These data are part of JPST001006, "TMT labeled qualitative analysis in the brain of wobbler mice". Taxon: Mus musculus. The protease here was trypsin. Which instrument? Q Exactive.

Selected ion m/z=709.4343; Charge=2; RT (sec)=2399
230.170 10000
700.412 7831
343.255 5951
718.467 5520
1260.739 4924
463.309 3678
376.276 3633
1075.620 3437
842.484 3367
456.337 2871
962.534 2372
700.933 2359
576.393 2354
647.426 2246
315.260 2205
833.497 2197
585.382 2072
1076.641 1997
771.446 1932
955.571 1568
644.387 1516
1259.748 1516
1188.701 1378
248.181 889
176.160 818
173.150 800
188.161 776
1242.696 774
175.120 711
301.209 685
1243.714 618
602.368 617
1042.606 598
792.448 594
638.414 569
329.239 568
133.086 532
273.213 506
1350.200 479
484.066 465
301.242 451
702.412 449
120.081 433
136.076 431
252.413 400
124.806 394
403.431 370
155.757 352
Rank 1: [TMT6plex]-LLEDAALSK[TMT6plex] (prob. 0.99)
PTMs: a TMT 6/10/11-plex tag on the N-terminus and a TMT 6/10/11-plex tag on K9 | Monoisotopic mass: 1416.8594 Da | Precursor error: -3.8 ppm | Share of listed intensity explained: 70% | Protein: SWI/SNF-related matrix-associated actin-dependent regulator of chromatin subfamily D member 1 (Smarcd1, Q61466) | Residues: 215-223 | Protein's organism: Mus musculus | Neutral mass: 1416.854 Da | Residues the ladder does not order: none
Fragment assignments: 230.170 whole tag; 700.412 b4; 343.255 b1; 718.467 y5; 463.309 y2; 376.276 y1; 1075.620 y8; 842.484 b6; 456.337 b2; 962.534 y7; 576.393 y3; 647.426 y4; 315.260 a1; 833.497 y6; 585.382 b3; 771.446 b5; 955.571 b7; 1042.606 b8